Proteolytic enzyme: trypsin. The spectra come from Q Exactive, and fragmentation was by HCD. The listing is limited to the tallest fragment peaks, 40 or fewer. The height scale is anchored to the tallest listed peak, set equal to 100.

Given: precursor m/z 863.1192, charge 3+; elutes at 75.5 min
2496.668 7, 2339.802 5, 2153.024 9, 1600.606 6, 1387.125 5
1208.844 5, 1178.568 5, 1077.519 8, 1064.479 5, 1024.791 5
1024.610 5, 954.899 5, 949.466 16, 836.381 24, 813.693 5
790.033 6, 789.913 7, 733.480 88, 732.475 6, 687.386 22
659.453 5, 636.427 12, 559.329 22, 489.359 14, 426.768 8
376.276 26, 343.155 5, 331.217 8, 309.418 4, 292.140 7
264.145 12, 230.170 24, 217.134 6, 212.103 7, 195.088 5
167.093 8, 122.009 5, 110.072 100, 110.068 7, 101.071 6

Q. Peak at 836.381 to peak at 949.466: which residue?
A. It works out to 113.085, which fits leucine or isoleucine (L/I) (residue mass 113.084).

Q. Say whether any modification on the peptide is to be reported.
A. Affirmative: a TMT 6/10/11-plex tag on the N-terminus, methylthio (MMTS) blocking on C5 and a TMT 6/10/11-plex tag on K19.

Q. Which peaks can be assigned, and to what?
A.
y1+ +K(+229.16) 376.276
y2+ +I 489.359
y3+ +F 636.427
y4+ +P 733.480
y7+ +PGH 1024.610
b1+ +(+229.16)-T 331.217
b3+ +LD 559.329
b4+ +Q 687.386
b5+ +C(+45.99) 836.381
b6+ +I 949.466
b7+ +Q 1077.519
b8+ +T 1178.568
internal GH-CO 167.093
internal GH 195.088
internal NP 212.103
internal PGH 292.140
imm. Q 101.071
imm. H 110.072
cleaved tag 230.170

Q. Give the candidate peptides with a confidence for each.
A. (+229.16)-TLDQC(+45.99)IQTGVDNPGHPFIK(+229.16) (0.99)

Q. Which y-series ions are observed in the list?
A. y1, y2, y3, y4 and y7.

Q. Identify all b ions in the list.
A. b1, b3, b4, b5, b6, b7 and b8.

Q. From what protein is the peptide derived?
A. Creatine kinase S-type, mitochondrial (CKMT2, O77814), residues 86 to 104 (other genes whose proteins hold it: 2).

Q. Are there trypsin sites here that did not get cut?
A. No missed cleavages.